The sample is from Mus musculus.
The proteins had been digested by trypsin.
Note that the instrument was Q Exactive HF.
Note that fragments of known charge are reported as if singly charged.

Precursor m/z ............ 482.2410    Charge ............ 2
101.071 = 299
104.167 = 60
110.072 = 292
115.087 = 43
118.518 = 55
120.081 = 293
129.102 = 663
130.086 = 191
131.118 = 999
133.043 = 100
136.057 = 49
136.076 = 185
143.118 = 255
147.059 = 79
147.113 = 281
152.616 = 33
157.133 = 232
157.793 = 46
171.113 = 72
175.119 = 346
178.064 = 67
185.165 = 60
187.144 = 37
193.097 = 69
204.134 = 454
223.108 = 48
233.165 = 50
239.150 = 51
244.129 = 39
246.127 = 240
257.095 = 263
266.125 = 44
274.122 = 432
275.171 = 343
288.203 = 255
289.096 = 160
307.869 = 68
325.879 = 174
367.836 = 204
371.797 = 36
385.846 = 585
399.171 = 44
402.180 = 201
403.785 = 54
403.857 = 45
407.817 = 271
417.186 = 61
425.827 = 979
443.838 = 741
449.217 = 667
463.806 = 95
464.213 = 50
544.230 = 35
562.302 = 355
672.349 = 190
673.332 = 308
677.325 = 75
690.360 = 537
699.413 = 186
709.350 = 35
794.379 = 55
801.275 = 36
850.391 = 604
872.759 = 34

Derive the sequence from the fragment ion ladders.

The precursor is at m/z 482.2410, its charge is 2+, and its neutral mass is 962.467 Da.

The y series goes from the C-terminus, and its starting value is water plus a proton (19.018):
y1 147.113: +128.095 = K
y2 204.134: +57.021 = G
y3 275.171: +71.037 = A
y? 449.217: +174.046 = tentatively S + S
y? 562.302: +113.085 = L/I
y? 690.360: +128.058 = Q
y? 850.391: +160.031 = C(+57.02)
The last y ion falls 113.08 short of MH+, which corresponds to L/I

b-ion ladder, read starting at the N-terminus, from a single proton (1.007):
b2 274.122: +273.115 = perhaps C(+57.02) + L/I, or S + W (order unknown)
b3 402.180: +128.058 = Q

Reading, N- to C-terminus: LC(cam)QL{174.046}AGK (unresolved stretches are given as masses). Leu and Ile weigh the same, so both are written L.

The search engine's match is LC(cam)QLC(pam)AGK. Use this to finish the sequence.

- C(pam): calculated 174.046, observed 174.046
Total: 962.468 Da calculated, 962.467 Da from the precursor.

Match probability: 0.90
Assignments: 449.217 [y4], 129.102 [y1-H2O], 850.391 [y7], 690.360 [y6], 204.134 [y2], 274.122 [b2], 562.302 [y5], 275.171 [y3], 673.332 [y6-NH3], 101.071 [Q immonium], 147.113 [y1], 246.127 [a2], 402.180 [b3], 130.086 [y1-NH3], 133.043 [C(cam) immonium], 417.186 [y7-NH3^2]